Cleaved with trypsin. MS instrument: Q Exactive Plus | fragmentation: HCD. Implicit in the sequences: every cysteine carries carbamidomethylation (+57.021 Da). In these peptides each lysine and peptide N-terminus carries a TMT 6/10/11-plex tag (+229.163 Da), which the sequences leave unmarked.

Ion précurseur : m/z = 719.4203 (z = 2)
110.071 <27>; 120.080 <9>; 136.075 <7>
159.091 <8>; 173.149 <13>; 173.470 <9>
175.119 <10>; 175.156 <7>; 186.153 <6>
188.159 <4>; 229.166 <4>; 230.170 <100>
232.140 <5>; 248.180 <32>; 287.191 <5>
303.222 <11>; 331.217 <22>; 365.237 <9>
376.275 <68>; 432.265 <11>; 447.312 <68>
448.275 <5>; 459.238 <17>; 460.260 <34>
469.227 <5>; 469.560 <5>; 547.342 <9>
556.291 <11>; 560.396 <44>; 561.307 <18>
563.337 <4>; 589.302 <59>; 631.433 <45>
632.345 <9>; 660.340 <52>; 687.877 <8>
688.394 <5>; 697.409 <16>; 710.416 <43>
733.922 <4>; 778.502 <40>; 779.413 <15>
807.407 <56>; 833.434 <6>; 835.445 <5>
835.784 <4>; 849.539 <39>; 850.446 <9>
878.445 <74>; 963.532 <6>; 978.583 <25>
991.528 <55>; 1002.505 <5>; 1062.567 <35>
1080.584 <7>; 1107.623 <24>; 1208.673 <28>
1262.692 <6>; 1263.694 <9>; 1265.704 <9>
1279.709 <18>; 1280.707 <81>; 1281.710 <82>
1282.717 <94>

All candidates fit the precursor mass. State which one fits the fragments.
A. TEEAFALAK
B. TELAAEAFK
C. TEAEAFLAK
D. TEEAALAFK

Answer: A

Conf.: 0.99
Assigned peaks: 120.08 = Imm-F | 230.17 = cleaved tag | 303.22 = a1 | 331.22 = b1 | 376.28 = y1 | 432.27 = a2 | 447.31 = y2 | 460.26 = b2 | 560.40 = y3 | 561.31 = a3 | 589.30 = b3 | 631.43 = y4 | 632.35 = a4 | 660.34 = b4 | 710.42 = p-H2O 2+ | 778.50 = y5 | 779.41 = a5 | 807.41 = b5 | 849.54 = y6 | 850.45 = a6 | 878.45 = b6 | 963.53 = a7 | 978.58 = y7 | 991.53 = b7 | 1062.57 = b8 | 1107.62 = y8